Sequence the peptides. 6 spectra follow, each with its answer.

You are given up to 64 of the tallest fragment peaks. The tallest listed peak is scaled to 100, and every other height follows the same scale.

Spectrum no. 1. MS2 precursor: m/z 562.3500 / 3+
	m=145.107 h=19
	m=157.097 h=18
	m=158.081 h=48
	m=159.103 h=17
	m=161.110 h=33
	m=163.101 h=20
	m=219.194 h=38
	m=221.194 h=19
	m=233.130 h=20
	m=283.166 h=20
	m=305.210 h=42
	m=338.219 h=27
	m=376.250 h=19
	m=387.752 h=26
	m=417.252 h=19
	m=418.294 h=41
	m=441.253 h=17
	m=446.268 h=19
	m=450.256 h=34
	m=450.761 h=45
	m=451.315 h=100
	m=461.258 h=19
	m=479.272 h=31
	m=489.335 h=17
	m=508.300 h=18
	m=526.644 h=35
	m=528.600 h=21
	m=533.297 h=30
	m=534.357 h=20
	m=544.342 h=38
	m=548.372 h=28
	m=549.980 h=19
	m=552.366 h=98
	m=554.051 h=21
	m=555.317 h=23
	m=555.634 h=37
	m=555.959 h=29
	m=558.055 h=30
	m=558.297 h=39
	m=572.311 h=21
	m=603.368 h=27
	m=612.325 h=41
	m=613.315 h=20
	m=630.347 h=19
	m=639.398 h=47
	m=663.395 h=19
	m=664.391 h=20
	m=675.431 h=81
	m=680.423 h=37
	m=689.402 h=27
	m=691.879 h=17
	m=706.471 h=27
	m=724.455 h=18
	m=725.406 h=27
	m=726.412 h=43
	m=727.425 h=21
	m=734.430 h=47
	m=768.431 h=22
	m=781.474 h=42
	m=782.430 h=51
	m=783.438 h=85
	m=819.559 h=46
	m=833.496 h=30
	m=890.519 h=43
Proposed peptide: (itraq8)-LGSTAVGLQTK(itraq8) isolated at M+2 (confidence 0.99)
Formula: C60[13C]14H131N19[15N]2O22; Bonds covered: 8 of 10; Residues whose order the peaks leave open: G2-T4
Annotated peaks:
	m=145.107 h=19 (none)
	m=157.097 h=18 (none)
	m=158.081 h=48 (none)
	m=159.103 h=17 (none)
	m=161.110 h=33 (none)
	m=163.101 h=20 (none)
	m=219.194 h=38 (none)
	m=221.194 h=19 (none)
	m=233.130 h=20 (none)
	m=283.166 h=20 (none)
	m=305.210 h=42 (cleaved tag)
	m=338.219 h=27 (none)
	m=376.250 h=19 (none)
	m=387.752 h=26 (none)
	m=417.252 h=19 (y5-NH3++)
	m=418.294 h=41 (b1+)
	m=441.253 h=17 (none)
	m=446.268 h=19 (none)
	m=450.256 h=34 (none)
	m=450.761 h=45 (none)
	m=451.315 h=100 (y1+)
	m=461.258 h=19 (none)
	m=479.272 h=31 (none)
	m=489.335 h=17 (none)
	m=508.300 h=18 (none)
	m=526.644 h=35 (none)
	m=528.600 h=21 (none)
	m=533.297 h=30 (none)
	m=534.357 h=20 (a3+)
	m=544.342 h=38 (b3-H2O+)
	m=548.372 h=28 (none)
	m=549.980 h=19 (none)
	m=552.366 h=98 (y2+)
	m=554.051 h=21 (none)
	m=555.317 h=23 (none)
	m=555.634 h=37 (none)
	m=555.959 h=29 (none)
	m=558.055 h=30 (none)
	m=558.297 h=39 (none)
	m=572.311 h=21 (none)
	m=603.368 h=27 (none)
	m=612.325 h=41 (none)
	m=613.315 h=20 (none)
	m=630.347 h=19 (none)
	m=639.398 h=47 (none)
	m=663.395 h=19 (b4+)
	m=664.391 h=20 (none)
	m=675.431 h=81 (none)
	m=680.423 h=37 (y3+)
	m=689.402 h=27 (none)
	m=691.879 h=17 (none)
	m=706.471 h=27 (none)
	m=724.455 h=18 (none)
	m=725.406 h=27 (none)
	m=726.412 h=43 (none)
	m=727.425 h=21 (none)
	m=734.430 h=47 (b5+)
	m=768.431 h=22 (none)
	m=781.474 h=42 (none)
	m=782.430 h=51 (none)
	m=783.438 h=85 (none)
	m=819.559 h=46 (none)
	m=833.496 h=30 (b6+)
	m=890.519 h=43 (b7+)

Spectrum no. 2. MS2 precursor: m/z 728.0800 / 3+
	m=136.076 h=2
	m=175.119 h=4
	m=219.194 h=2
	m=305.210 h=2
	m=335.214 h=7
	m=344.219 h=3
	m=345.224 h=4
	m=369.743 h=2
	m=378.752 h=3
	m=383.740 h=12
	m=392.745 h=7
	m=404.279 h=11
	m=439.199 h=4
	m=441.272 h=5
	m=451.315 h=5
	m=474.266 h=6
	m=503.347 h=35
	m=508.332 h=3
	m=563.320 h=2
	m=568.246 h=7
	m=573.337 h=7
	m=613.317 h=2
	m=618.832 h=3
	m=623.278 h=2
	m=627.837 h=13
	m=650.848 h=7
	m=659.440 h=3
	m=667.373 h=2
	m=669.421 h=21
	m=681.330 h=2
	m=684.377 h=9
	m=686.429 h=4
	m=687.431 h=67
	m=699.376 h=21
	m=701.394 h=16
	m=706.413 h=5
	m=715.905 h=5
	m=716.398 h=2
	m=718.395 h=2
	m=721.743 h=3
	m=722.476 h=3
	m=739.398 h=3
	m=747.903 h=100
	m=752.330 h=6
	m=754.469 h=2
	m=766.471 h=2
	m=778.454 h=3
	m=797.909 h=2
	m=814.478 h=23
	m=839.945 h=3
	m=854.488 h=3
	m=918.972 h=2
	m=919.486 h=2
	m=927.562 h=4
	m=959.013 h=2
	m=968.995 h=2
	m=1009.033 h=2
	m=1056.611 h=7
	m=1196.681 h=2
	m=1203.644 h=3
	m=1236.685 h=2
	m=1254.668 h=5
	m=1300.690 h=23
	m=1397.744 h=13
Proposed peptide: (itraq8)-VVPSPPPM(ox)EILQVEAVR isolated at M+1 (confidence 0.98)
Formula: C91[13C]7H165N24[15N]O28S; Bonds covered: 14 of 16; Residues whose order the peaks leave open: P3-S4, A15-V16
Annotated peaks:
	m=136.076 h=2 (none)
	m=175.119 h=4 (y1+)
	m=219.194 h=2 (none)
	m=305.210 h=2 (cleaved tag)
	m=335.214 h=7 (none)
	m=344.219 h=3 (none)
	m=345.224 h=4 (y3+)
	m=369.743 h=2 (none)
	m=378.752 h=3 (none)
	m=383.740 h=12 (none)
	m=392.745 h=7 (none)
	m=404.279 h=11 (b1+)
	m=439.199 h=4 (PPPM(ox) internal)
	m=441.272 h=5 (none)
	m=451.315 h=5 (none)
	m=474.266 h=6 (y4+)
	m=503.347 h=35 (b2+)
	m=508.332 h=3 (none)
	m=563.320 h=2 (none)
	m=568.246 h=7 (PPPM(ox)E internal)
	m=573.337 h=7 (y5+)
	m=613.317 h=2 (none)
	m=618.832 h=3 (none)
	m=623.278 h=2 (none)
	m=627.837 h=13 (none)
	m=650.848 h=7 (y11++)
	m=659.440 h=3 (a4+)
	m=667.373 h=2 (y12-CH4SO++)
	m=669.421 h=21 (b4-H2O+)
	m=681.330 h=2 (PPPM(ox)EI internal)
	m=684.377 h=9 (none)
	m=686.429 h=4 (none)
	m=687.431 h=67 (b4+)
	m=699.376 h=21 (y12++)
	m=701.394 h=16 (y6+)
	m=706.413 h=5 (prec-CH4SO+++)
	m=715.905 h=5 (y13-CH4SO++)
	m=716.398 h=2 (none)
	m=718.395 h=2 (none)
	m=721.743 h=3 (prec-H2O+++)
	m=722.476 h=3 (none)
	m=739.398 h=3 (none)
	m=747.903 h=100 (y13++)
	m=752.330 h=6 (none)
	m=754.469 h=2 (none)
	m=766.471 h=2 (b5-H2O+)
	m=778.454 h=3 (none)
	m=797.909 h=2 (none)
	m=814.478 h=23 (y7+)
	m=839.945 h=3 (y15++)
	m=854.488 h=3 (none)
	m=918.972 h=2 (none)
	m=919.486 h=2 (none)
	m=927.562 h=4 (y8+)
	m=959.013 h=2 (none)
	m=968.995 h=2 (none)
	m=1009.033 h=2 (none)
	m=1056.611 h=7 (y9+)
	m=1196.681 h=2 (none)
	m=1203.644 h=3 (y10+)
	m=1236.685 h=2 (none)
	m=1254.668 h=5 (b9+)
	m=1300.690 h=23 (y11+)
	m=1397.744 h=13 (y12+)

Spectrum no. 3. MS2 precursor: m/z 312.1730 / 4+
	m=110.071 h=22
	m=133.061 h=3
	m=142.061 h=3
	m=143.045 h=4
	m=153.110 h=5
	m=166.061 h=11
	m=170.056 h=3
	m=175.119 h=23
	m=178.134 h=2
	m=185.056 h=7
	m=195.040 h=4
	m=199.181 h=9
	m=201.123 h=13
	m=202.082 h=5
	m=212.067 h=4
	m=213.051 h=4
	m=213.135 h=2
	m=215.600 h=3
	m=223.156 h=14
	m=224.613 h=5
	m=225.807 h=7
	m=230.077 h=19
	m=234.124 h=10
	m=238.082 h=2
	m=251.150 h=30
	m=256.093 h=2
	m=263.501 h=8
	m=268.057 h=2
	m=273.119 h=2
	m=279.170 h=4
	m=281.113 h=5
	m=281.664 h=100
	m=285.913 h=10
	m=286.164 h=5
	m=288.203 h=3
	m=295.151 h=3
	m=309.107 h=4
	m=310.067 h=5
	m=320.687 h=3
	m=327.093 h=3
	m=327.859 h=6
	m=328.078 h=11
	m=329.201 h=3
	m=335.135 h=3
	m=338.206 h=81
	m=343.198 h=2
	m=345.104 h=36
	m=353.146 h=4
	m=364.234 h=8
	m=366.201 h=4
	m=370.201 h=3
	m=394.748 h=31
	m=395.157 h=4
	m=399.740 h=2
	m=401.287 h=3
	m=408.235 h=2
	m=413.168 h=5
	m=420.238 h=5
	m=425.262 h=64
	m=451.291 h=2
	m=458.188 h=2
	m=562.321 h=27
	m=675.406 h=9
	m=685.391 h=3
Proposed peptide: DNDLILHLHR (confidence 0.99)
Formula: C54H88N18O16; Precursor error: +0.3 ppm; Bonds covered: 7 of 9; Residues whose order the peaks leave open: D1-N2, L8-H9
Annotated peaks:
	m=110.071 h=22 (imm H)
	m=133.061 h=3 (none)
	m=142.061 h=3 (none)
	m=143.045 h=4 (none)
	m=153.110 h=5 (none)
	m=166.061 h=11 (none)
	m=170.056 h=3 (none)
	m=175.119 h=23 (y1+)
	m=178.134 h=2 (none)
	m=185.056 h=7 (none)
	m=195.040 h=4 (none)
	m=199.181 h=9 (none)
	m=201.123 h=13 (none)
	m=202.082 h=5 (a2+)
	m=212.067 h=4 (b2-H2O+)
	m=213.051 h=4 (b2-NH3+)
	m=213.135 h=2 (y3++)
	m=215.600 h=3 (none)
	m=223.156 h=14 (LH-CO internal)
	m=224.613 h=5 (none)
	m=225.807 h=7 (y5+++)
	m=230.077 h=19 (b2+)
	m=234.124 h=10 (none)
	m=238.082 h=2 (none)
	m=251.150 h=30 (LH internal)
	m=256.093 h=2 (none)
	m=263.501 h=8 (y6+++)
	m=268.057 h=2 (none)
	m=273.119 h=2 (none)
	m=279.170 h=4 (none)
	m=281.113 h=5 (none)
	m=281.664 h=100 (y4++)
	m=285.913 h=10 (none)
	m=286.164 h=5 (none)
	m=288.203 h=3 (none)
	m=295.151 h=3 (y2-NH3+)
	m=309.107 h=4 (none)
	m=310.067 h=5 (none)
	m=320.687 h=3 (none)
	m=327.093 h=3 (b3-H2O+)
	m=327.859 h=6 (none)
	m=328.078 h=11 (b3-NH3+)
	m=329.201 h=3 (none)
	m=335.135 h=3 (none)
	m=338.206 h=81 (y5++)
	m=343.198 h=2 (none)
	m=345.104 h=36 (b3+)
	m=353.146 h=4 (none)
	m=364.234 h=8 (ILH internal)
	m=366.201 h=4 (none)
	m=370.201 h=3 (none)
	m=394.748 h=31 (y6++)
	m=395.157 h=4 (none)
	m=399.740 h=2 (none)
	m=401.287 h=3 (none)
	m=408.235 h=2 (y3-NH3+)
	m=413.168 h=5 (none)
	m=420.238 h=5 (none)
	m=425.262 h=64 (y3+)
	m=451.291 h=2 (y7++)
	m=458.188 h=2 (b4+)
	m=562.321 h=27 (y4+)
	m=675.406 h=9 (y5+)
	m=685.391 h=3 (none)

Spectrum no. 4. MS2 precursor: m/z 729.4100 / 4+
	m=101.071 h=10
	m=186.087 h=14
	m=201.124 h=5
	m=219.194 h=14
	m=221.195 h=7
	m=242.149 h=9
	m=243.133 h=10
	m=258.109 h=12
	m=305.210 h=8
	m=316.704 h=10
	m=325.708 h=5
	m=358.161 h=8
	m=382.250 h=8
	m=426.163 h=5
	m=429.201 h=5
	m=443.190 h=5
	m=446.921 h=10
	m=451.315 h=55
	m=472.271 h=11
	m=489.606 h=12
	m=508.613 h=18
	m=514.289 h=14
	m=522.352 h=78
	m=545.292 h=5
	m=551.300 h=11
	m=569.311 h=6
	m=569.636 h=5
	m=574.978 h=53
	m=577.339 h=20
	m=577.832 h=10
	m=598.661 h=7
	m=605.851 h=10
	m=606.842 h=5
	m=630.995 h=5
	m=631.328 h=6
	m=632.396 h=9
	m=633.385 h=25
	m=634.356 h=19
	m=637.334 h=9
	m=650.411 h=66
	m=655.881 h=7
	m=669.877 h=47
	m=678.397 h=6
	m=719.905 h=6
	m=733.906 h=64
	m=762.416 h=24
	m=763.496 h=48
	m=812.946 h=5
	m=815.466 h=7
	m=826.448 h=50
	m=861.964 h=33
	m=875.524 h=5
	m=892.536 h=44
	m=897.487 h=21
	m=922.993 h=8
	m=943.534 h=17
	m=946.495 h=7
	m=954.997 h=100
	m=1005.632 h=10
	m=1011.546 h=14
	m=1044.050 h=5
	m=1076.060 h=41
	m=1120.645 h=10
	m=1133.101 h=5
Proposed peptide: (itraq8)-IM(ox)IHQPLGGAQGQAADIEIQAK(itraq8) isolated at M+1 (confidence 0.95)
Formula: C113[13C]14H213N35[15N]2O38S; Bonds covered: 17 of 21; Residues whose order the peaks leave open: I1-H4, P6-L7
Annotated peaks:
	m=101.071 h=10 (imm Q)
	m=186.087 h=14 (QG internal)
	m=201.124 h=5 (none)
	m=219.194 h=14 (none)
	m=221.195 h=7 (none)
	m=242.149 h=9 (IQ internal)
	m=243.133 h=10 (IE internal)
	m=258.109 h=12 (AAD internal)
	m=305.210 h=8 (cleaved tag)
	m=316.704 h=10 (none)
	m=325.708 h=5 (y3++)
	m=358.161 h=8 (DIE internal)
	m=382.250 h=8 (y4++)
	m=426.163 h=5 (none)
	m=429.201 h=5 (none)
	m=443.190 h=5 (none)
	m=446.921 h=10 (none)
	m=451.315 h=55 (y1+)
	m=472.271 h=11 (b5++)
	m=489.606 h=12 (none)
	m=508.613 h=18 (none)
	m=514.289 h=14 (none)
	m=522.352 h=78 (y2+)
	m=545.292 h=5 (none)
	m=551.300 h=11 (none)
	m=569.311 h=6 (none)
	m=569.636 h=5 (none)
	m=574.978 h=53 (none)
	m=577.339 h=20 (b7++)
	m=577.832 h=10 (none)
	m=598.661 h=7 (none)
	m=605.851 h=10 (b8++)
	m=606.842 h=5 (none)
	m=630.995 h=5 (none)
	m=631.328 h=6 (none)
	m=632.396 h=9 (none)
	m=633.385 h=25 (y3-NH3+)
	m=634.356 h=19 (b9++)
	m=637.334 h=9 (none)
	m=650.411 h=66 (y3+)
	m=655.881 h=7 (none)
	m=669.877 h=47 (b10++)
	m=678.397 h=6 (none)
	m=719.905 h=6 (none)
	m=733.906 h=64 (b11++)
	m=762.416 h=24 (b12++)
	m=763.496 h=48 (y4+)
	m=812.946 h=5 (none)
	m=815.466 h=7 (b4+)
	m=826.448 h=50 (b13++)
	m=861.964 h=33 (b14++)
	m=875.524 h=5 (y5-NH3+)
	m=892.536 h=44 (y5+)
	m=897.487 h=21 (b15++)
	m=922.993 h=8 (none)
	m=943.534 h=17 (b5+)
	m=946.495 h=7 (b16-NH3++)
	m=954.997 h=100 (b16++)
	m=1005.632 h=10 (y6+)
	m=1011.546 h=14 (b17++)
	m=1044.050 h=5 (none)
	m=1076.060 h=41 (b18++)
	m=1120.645 h=10 (y7+)
	m=1133.101 h=5 (none)

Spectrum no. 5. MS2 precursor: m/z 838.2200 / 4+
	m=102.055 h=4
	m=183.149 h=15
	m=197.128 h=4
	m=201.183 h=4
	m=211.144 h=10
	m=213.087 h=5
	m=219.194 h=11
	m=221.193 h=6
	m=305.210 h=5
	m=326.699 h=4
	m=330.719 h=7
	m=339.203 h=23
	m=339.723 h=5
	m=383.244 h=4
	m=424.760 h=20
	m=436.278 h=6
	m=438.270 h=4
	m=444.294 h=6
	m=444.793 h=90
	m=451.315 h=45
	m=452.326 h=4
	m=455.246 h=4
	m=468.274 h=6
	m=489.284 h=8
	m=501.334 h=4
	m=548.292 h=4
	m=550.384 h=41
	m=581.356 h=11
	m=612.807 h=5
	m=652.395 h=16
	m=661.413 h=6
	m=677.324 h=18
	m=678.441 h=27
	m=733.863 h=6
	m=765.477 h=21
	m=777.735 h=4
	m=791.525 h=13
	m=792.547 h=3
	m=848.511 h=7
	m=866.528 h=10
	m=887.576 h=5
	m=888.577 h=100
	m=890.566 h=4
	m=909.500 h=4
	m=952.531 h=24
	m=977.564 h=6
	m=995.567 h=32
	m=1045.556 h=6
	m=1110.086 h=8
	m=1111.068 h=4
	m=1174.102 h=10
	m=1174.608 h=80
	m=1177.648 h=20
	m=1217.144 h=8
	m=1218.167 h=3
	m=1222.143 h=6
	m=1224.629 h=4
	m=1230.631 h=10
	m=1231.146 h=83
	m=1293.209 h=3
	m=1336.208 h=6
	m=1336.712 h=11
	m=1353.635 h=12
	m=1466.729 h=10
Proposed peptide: (itraq8)-YLALTEPDTYK(itraq8)GEEEIPLQVK(itraq8) isolated at M+1 (confidence 0.99)
Formula: C132[13C]21H246N33[15N]3O46; Bonds covered: 15 of 20; Residues whose order the peaks leave open: P7-K11, G12-E13
Annotated peaks:
	m=102.055 h=4 (imm E)
	m=183.149 h=15 (IP-CO internal)
	m=197.128 h=4 (none)
	m=201.183 h=4 (none)
	m=211.144 h=10 (IP internal)
	m=213.087 h=5 (PD internal)
	m=219.194 h=11 (none)
	m=221.193 h=6 (none)
	m=305.210 h=5 (cleaved tag)
	m=326.699 h=4 (none)
	m=330.719 h=7 (none)
	m=339.203 h=23 (PLQ internal)
	m=339.723 h=5 (y3++)
	m=383.244 h=4 (none)
	m=424.760 h=20 (none)
	m=436.278 h=6 (y5-NH3++)
	m=438.270 h=4 (PLQV internal)
	m=444.294 h=6 (none)
	m=444.793 h=90 (y5++)
	m=451.315 h=45 (y1+)
	m=452.326 h=4 (none)
	m=455.246 h=4 (none)
	m=468.274 h=6 (b1+)
	m=489.284 h=8 (none)
	m=501.334 h=4 (y6++)
	m=548.292 h=4 (none)
	m=550.384 h=41 (y2+)
	m=581.356 h=11 (b2+)
	m=612.807 h=5 (none)
	m=652.395 h=16 (b3+)
	m=661.413 h=6 (y3-NH3+)
	m=677.324 h=18 (none)
	m=678.441 h=27 (y3+)
	m=733.863 h=6 (none)
	m=765.477 h=21 (b4+)
	m=777.735 h=4 (none)
	m=791.525 h=13 (y4+)
	m=792.547 h=3 (none)
	m=848.511 h=7 (b5-H2O+)
	m=866.528 h=10 (b5+)
	m=887.576 h=5 (none)
	m=888.577 h=100 (y5+)
	m=890.566 h=4 (none)
	m=909.500 h=4 (none)
	m=952.531 h=24 (b11++)
	m=977.564 h=6 (b6-H2O+)
	m=995.567 h=32 (b6+)
	m=1045.556 h=6 (b13++)
	m=1110.086 h=8 (b14++)
	m=1111.068 h=4 (none)
	m=1174.102 h=10 (none)
	m=1174.608 h=80 (b15++)
	m=1177.648 h=20 (y15++)
	m=1217.144 h=8 (none)
	m=1218.167 h=3 (none)
	m=1222.143 h=6 (b16-H2O++)
	m=1224.629 h=4 (none)
	m=1230.631 h=10 (none)
	m=1231.146 h=83 (b16++)
	m=1293.209 h=3 (none)
	m=1336.208 h=6 (b18++)
	m=1336.712 h=11 (b18++ isotope)
	m=1353.635 h=12 (none)
	m=1466.729 h=10 (none)

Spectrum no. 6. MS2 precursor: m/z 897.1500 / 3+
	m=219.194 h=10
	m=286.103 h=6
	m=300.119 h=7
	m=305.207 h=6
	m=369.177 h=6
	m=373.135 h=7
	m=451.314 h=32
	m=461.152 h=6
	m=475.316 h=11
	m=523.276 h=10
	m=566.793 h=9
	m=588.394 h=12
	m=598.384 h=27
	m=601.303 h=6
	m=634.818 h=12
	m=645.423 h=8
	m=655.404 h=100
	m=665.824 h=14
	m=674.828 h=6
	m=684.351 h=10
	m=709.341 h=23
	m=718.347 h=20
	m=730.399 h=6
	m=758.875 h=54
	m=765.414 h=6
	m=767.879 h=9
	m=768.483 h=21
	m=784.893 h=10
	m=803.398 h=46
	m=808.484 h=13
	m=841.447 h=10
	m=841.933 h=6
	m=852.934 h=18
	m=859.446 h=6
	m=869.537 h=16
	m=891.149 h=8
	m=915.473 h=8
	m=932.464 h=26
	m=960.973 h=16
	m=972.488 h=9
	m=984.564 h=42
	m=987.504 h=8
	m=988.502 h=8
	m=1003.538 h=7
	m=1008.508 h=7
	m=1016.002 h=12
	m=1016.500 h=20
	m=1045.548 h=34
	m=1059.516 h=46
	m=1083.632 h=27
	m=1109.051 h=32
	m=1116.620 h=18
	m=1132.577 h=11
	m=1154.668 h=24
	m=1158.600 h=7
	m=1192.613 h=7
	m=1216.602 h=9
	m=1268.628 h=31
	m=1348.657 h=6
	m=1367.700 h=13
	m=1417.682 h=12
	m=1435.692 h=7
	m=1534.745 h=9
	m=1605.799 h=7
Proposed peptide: (itraq8)-SYDYVISSESVAVDTLGFK(itraq8) isolated at M+1 (confidence 0.99)
Formula: C108[13C]14H190N26[15N]2O39; Bonds covered: 13 of 18; Residues whose order the peaks leave open: S1-V5, S8-E9
Annotated peaks:
	m=219.194 h=10 (none)
	m=286.103 h=6 (none)
	m=300.119 h=7 (none)
	m=305.207 h=6 (none)
	m=369.177 h=6 (none)
	m=373.135 h=7 (none)
	m=451.314 h=32 (y1+)
	m=461.152 h=6 (none)
	m=475.316 h=11 (none)
	m=523.276 h=10 (none)
	m=566.793 h=9 (none)
	m=588.394 h=12 (none)
	m=598.384 h=27 (y2+)
	m=601.303 h=6 (none)
	m=634.818 h=12 (none)
	m=645.423 h=8 (none)
	m=655.404 h=100 (y3+)
	m=665.824 h=14 (none)
	m=674.828 h=6 (none)
	m=684.351 h=10 (none)
	m=709.341 h=23 (none)
	m=718.347 h=20 (none)
	m=730.399 h=6 (none)
	m=758.875 h=54 (none)
	m=765.414 h=6 (none)
	m=767.879 h=9 (none)
	m=768.483 h=21 (y4+)
	m=784.893 h=10 (none)
	m=803.398 h=46 (none)
	m=808.484 h=13 (none)
	m=841.447 h=10 (none)
	m=841.933 h=6 (none)
	m=852.934 h=18 (none)
	m=859.446 h=6 (none)
	m=869.537 h=16 (y5+)
	m=891.149 h=8 (none)
	m=915.473 h=8 (none)
	m=932.464 h=26 (b5+)
	m=960.973 h=16 (none)
	m=972.488 h=9 (none)
	m=984.564 h=42 (y6+)
	m=987.504 h=8 (none)
	m=988.502 h=8 (none)
	m=1003.538 h=7 (none)
	m=1008.508 h=7 (none)
	m=1016.002 h=12 (none)
	m=1016.500 h=20 (none)
	m=1045.548 h=34 (b6+)
	m=1059.516 h=46 (none)
	m=1083.632 h=27 (y7+)
	m=1109.051 h=32 (none)
	m=1116.620 h=18 (none)
	m=1132.577 h=11 (b7+)
	m=1154.668 h=24 (y8+)
	m=1158.600 h=7 (none)
	m=1192.613 h=7 (none)
	m=1216.602 h=9 (none)
	m=1268.628 h=31 (none)
	m=1348.657 h=6 (b9+)
	m=1367.700 h=13 (none)
	m=1417.682 h=12 (b10-H2O+)
	m=1435.692 h=7 (b10+)
	m=1534.745 h=9 (b11+)
	m=1605.799 h=7 (b12+)

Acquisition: Organism(s): Phaeodactylum tricornutum. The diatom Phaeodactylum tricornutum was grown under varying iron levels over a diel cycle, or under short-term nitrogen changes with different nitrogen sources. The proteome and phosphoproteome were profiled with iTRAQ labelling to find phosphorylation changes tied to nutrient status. Enzymatic digestion was performed using trypsin. Run on LTQ Orbitrap Velos.